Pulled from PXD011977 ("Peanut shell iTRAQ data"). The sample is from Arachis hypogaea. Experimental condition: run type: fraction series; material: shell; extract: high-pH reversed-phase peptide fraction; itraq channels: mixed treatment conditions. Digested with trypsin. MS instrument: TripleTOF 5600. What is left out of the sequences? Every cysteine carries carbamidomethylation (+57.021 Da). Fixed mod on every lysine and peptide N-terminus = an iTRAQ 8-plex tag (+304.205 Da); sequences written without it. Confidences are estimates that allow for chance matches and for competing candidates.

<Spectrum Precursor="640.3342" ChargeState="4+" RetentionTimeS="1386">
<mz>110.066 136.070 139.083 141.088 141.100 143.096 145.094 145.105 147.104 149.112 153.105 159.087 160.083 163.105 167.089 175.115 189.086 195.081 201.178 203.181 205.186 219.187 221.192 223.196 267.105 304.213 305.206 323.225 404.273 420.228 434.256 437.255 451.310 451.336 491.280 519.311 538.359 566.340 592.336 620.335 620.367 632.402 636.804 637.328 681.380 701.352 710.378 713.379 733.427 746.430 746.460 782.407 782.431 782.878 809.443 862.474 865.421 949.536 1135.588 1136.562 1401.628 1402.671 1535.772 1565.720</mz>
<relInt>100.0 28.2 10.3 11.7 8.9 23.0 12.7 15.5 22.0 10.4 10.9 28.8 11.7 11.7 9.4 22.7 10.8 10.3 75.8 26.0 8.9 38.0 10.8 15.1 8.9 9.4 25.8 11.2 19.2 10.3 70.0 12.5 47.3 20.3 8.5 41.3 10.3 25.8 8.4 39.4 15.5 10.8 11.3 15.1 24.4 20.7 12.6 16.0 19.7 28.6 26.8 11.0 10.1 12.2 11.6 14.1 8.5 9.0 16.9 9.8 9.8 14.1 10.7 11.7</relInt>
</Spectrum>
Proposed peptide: EWLESQ(deam)GHEYIVTDDK [likely] / EWLESQGHEYIVTDDK at M+1 [unlikely]
Species: Arachis hypogaea
Peak identities (top candidate): b1 = 434.26, y1 = 451.31, y2 = 566.34, a2 = 592.34, b2 = 620.34, b8^2 = 636.80, y3 = 681.38, b3 = 733.43, y4 = 782.43, b10^2 = 782.88, b4 = 862.47